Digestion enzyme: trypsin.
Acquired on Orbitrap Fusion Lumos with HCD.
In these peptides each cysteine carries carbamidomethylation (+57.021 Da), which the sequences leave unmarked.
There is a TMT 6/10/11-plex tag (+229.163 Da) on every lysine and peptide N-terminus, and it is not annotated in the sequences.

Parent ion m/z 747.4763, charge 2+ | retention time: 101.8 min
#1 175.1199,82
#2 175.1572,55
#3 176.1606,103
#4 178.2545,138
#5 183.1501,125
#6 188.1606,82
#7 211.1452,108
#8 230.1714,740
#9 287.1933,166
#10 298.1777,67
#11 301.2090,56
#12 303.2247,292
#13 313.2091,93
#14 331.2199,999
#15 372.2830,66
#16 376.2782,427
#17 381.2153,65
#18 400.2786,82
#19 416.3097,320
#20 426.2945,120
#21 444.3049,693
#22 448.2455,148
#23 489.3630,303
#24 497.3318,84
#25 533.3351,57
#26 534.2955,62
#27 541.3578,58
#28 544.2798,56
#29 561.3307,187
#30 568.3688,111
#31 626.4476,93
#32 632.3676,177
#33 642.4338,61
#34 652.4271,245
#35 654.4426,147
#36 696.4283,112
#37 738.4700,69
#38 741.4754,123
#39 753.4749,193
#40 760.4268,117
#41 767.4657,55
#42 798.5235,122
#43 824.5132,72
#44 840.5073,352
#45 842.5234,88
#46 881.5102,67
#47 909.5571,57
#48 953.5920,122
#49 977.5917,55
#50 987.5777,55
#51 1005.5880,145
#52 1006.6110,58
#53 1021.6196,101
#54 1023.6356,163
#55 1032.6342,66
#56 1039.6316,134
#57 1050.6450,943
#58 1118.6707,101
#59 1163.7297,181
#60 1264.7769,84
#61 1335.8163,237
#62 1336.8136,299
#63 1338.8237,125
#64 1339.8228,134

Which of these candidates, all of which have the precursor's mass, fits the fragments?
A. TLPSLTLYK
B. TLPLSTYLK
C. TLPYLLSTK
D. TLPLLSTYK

Answer B: TLPLSTYLK.

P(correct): 99%
Fragment annotation:
y1	376.2782
y2	489.3630
y3	652.4271
y4	753.4749
y5	840.5073
y6	953.5920
y7	1050.6450
y8	1163.7297
b1	331.2199
b2	444.3049
b3	541.3578
b4	654.4426
b5	741.4754
b6	842.5234
b7	1005.5880
b8	1118.6707
y7-H2O	1032.6342
b2-H2O	426.2945
b6-H2O	824.5132
b7-H2O	987.5777
a1	303.2247
a2	416.3097
a4	626.4476
a7	977.5917
p-H2O++	738.4700
internal LP-CO	183.1501
internal LP	211.1452
internal PLS	298.1777
cleaved tag	230.1714